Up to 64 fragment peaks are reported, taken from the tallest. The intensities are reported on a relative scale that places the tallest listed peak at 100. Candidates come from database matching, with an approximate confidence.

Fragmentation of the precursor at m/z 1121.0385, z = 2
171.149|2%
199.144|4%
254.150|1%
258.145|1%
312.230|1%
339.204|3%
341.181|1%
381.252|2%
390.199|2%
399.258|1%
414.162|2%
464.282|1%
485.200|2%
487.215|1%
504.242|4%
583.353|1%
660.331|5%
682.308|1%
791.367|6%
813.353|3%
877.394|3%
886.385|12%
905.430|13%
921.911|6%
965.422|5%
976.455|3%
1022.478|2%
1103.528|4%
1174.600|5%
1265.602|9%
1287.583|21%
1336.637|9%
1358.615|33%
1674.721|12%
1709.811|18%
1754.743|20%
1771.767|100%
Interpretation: VVISAPSNDAPMFVMGVNNEK with a sodium ion in place of a proton (+21.982 Da) (unlocalised)
Match confidence: strong, 90%
Observed mass: 2240.062 Da
Ions assigned: 1771.767 = y16, 1754.743 = y16-NH3, 905.430 = b9, 1674.721 = y15, 886.385 = y16²⁺, 1336.637 = y12, 1265.602 = y11, 921.911 = y17²⁺, 791.367 = y7, 965.422 = y18²⁺, 660.331 = y6, 199.144 = b2, 504.242 = y4, 877.394 = y16-H2O²⁺, 976.455 = b10, 381.252 = b4-H2O, 171.149 = a2, 390.199 = y3, 487.215 = y4-NH3, 399.258 = b4, 312.230 = b3, 258.145 = y2-H2O

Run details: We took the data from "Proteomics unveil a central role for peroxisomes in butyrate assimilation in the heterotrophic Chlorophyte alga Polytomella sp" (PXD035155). Sample from Polytomella sp. SAG 198.80. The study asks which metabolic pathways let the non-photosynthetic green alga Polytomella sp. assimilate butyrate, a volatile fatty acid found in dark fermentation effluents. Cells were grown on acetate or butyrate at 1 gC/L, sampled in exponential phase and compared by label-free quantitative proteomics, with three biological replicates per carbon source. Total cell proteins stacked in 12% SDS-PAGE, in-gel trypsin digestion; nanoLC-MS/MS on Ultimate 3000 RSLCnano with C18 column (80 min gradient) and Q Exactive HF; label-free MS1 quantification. Sample details: strain: SAG 198.80; material: cells; medium: HBP medium with butyrate (1 gC/L); time: exponential growth phase. The digest was prepared with trypsin. Acquisition was done on Q Exactive HF.